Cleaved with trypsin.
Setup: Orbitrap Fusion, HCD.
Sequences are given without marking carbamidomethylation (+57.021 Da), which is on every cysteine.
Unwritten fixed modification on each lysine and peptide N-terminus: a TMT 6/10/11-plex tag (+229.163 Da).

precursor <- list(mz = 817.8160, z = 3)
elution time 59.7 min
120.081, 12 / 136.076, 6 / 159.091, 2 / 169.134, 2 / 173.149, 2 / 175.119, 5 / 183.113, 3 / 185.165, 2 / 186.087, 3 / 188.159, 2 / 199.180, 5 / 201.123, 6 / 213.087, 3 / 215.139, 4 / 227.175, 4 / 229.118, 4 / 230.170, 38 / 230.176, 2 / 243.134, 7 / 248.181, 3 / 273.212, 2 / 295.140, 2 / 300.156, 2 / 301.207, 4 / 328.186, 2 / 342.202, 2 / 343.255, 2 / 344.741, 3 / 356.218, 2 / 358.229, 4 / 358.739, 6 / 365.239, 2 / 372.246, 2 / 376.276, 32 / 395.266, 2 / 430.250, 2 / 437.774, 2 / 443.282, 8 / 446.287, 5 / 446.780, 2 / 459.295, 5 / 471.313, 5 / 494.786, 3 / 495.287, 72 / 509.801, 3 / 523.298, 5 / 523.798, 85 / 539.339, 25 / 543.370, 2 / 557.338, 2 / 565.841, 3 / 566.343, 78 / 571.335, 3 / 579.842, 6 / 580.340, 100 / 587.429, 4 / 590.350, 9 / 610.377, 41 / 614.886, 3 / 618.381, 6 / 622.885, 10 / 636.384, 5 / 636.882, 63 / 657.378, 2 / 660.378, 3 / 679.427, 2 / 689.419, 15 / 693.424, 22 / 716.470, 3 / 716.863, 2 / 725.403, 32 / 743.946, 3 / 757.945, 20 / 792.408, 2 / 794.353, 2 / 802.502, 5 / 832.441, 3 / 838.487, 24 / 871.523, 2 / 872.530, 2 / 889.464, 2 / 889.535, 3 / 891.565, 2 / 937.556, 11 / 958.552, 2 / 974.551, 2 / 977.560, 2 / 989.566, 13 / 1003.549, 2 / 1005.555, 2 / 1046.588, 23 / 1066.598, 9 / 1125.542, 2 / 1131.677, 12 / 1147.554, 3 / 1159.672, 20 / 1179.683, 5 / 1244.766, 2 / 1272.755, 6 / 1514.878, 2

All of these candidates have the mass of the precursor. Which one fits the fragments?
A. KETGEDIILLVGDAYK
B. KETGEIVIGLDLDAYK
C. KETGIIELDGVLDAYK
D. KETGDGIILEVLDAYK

Candidate D: KETGDGIILEVLDAYK.

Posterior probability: 0.99
Peak annotations: 136.076: immonium Y, 199.180: internal II-28, 201.123: internal EV-28, 215.139: internal LE-28, 227.175: internal II, 229.118: internal EV, 230.170: cleaved tag, 243.134: internal LE, 300.156: internal LDA, 328.186: internal VLD, 342.202: internal LEV, 356.218: internal ILE, 358.739: b2^2+, 376.276: y1, 437.774: b4^2+, 495.287: b5^2+, 523.798: b6^2+, 539.339: y2, 571.335: b7-18^2+, 580.340: b7^2+, 587.429: b1, 590.350: y8^2+, 610.377: y3, 636.882: b8^2+, 693.424: b9^2+, 716.470: b2, 725.403: y4, 757.945: b10^2+, 838.487: y5, 937.556: y6, 989.566: b5, 1046.588: b6, 1066.598: y7, 1131.677: a7, 1159.672: b7, 1179.683: y8, 1244.766: a8, 1272.755: b8, 1514.878: b10